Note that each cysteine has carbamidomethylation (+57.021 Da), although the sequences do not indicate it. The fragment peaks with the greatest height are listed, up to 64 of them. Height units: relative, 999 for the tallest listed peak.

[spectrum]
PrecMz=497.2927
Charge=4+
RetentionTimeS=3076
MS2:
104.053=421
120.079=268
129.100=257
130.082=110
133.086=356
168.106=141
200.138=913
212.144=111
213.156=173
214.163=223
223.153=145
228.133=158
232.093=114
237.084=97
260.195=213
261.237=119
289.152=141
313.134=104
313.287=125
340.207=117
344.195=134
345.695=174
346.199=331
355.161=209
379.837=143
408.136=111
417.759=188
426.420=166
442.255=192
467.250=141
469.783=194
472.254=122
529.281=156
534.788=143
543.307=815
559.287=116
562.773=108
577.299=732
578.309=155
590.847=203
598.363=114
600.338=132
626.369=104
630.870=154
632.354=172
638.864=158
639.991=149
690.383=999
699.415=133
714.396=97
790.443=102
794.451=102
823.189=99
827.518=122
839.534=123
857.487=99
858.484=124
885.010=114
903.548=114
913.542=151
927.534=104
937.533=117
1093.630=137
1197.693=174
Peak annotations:
260.195	y2 +LK
577.299	y5 +MDA
289.152	y5 2+
690.383	y6 +I
345.695	y6 2+
228.133	b2 +NL
937.533	b10
1197.693	b12 +FL
129.100	y1-H2O
559.287	y5-H2O
355.161	b4-NH3
200.138	a2
472.254	internal PGGFL
104.053	imm M
120.079	imm F
Proposed peptide: NLGSLLKPGGFLVIMDALK
Est. probability: 90%
Molecular formula: C92H156N22O24S
Share of listed intensity explained: 39%
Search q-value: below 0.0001
Protein: Nicotinamide N-methyltransferase (NNMT, P40261)
Protein's organism: Homo sapiens
Residues the ladder does not order: N1-L2, G3-G10, F11-L12, M15-A17, L18-K19

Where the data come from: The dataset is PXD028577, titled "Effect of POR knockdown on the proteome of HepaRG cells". The analysed material came from Homo sapiens. Proteomic effects of CRISPR/Cas9-mediated POR knockdown in the human hepatic cell line HepaRG were studied. Two independent POR knockdown lines were compared with a vector control line using label-free LC-MS/MS, with three biological replicates each. Enzyme used for proteolysis: trypsin. Acquisition was done on 6550 iFunnel Q-TOF LC/MS.